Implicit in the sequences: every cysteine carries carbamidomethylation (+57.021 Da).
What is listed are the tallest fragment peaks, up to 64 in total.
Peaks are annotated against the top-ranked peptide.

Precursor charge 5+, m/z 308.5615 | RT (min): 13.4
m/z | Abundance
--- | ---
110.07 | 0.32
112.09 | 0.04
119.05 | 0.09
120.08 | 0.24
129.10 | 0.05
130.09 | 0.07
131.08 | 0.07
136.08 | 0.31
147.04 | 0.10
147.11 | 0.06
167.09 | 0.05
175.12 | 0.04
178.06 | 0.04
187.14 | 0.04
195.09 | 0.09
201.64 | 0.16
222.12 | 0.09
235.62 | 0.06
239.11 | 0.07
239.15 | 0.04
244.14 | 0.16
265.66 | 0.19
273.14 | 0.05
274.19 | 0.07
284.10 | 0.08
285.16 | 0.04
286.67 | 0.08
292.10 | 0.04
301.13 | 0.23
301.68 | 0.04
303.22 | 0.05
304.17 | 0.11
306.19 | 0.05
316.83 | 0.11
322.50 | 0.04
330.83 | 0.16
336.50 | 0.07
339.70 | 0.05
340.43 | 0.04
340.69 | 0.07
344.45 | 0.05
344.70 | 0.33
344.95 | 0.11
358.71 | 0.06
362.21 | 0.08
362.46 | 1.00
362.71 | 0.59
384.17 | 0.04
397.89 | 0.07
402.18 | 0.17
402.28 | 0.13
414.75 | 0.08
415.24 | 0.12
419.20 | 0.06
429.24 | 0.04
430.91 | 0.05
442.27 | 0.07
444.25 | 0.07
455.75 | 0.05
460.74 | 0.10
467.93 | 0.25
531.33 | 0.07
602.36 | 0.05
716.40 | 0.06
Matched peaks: y1 +K at 147.11; y2 +R at 303.22; y3 +V at 402.28; y3++ at 201.64; y4 +E at 531.33; y5 +A at 602.36; y5++ at 301.68; y6 +N at 716.40; y6++ at 358.71; y7+++ +H at 285.16; y8++ +G at 455.75; y8+++ at 304.17; b2 +YH at 301.13; b3 +T at 402.18; y1-H2O at 129.10; y1-NH3 at 130.09; b3-H2O at 384.17; a2 at 273.14; H immonium at 110.07; R-NH3 immonium at 112.09; Y immonium at 136.08
Proposed sequence: YHTINGHNAEVRK
Reliability: confident, 99%
Not ruled out: n/a
Chemical formula: C66H103N23O20
Theoretical neutral mass: 1537.7750 Da
Precursor error: -2.5 ppm
Intensity explained: 29%
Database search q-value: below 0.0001
Observed mass: 1537.771 Da
Residues whose order the peaks leave open: Y1-H2, I4-N5

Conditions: The study's record names Homo sapiens and Mus musculus. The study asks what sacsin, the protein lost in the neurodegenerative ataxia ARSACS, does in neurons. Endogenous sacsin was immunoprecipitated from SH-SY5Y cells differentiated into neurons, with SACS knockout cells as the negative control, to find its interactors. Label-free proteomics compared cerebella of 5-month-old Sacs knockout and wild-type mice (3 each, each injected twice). Experimental condition: strain: C57BL/6; material: cerebellum; genotype: Sacs knockout; extract: whole tissue lysate (8 M urea); method: Orbitrap Exploris 480. The digest was prepared with trypsin. MS/MS fragmentation: HCD.